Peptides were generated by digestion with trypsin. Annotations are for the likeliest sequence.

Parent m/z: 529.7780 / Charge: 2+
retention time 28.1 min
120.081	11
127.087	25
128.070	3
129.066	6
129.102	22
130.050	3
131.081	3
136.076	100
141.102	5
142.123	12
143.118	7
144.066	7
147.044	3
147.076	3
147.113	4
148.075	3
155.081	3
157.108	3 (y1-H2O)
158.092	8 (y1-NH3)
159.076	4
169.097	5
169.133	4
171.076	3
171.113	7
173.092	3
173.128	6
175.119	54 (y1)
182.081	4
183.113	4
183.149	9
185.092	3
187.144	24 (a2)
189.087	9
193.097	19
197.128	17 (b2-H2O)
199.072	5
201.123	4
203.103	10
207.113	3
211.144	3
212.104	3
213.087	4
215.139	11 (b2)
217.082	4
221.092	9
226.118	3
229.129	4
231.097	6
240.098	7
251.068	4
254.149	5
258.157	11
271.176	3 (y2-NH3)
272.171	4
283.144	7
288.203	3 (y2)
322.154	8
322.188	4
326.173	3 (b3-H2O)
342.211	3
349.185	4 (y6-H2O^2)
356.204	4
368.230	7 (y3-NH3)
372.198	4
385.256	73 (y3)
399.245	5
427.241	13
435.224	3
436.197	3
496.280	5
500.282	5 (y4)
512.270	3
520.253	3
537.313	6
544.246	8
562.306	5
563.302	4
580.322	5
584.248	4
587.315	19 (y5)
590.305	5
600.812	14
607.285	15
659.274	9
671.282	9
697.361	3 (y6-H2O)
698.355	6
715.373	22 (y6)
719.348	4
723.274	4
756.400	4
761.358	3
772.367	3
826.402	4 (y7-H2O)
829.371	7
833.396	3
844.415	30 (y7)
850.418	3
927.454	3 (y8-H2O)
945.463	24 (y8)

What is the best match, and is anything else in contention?
ITEQSDPIR
Est. probability: 99%

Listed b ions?
b2.

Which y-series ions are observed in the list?
y1, y2, y3, y4, y5, y6, y7 and y8.

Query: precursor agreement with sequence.
By calculation the m/z is 529.7775, which means an error of +1.0 ppm.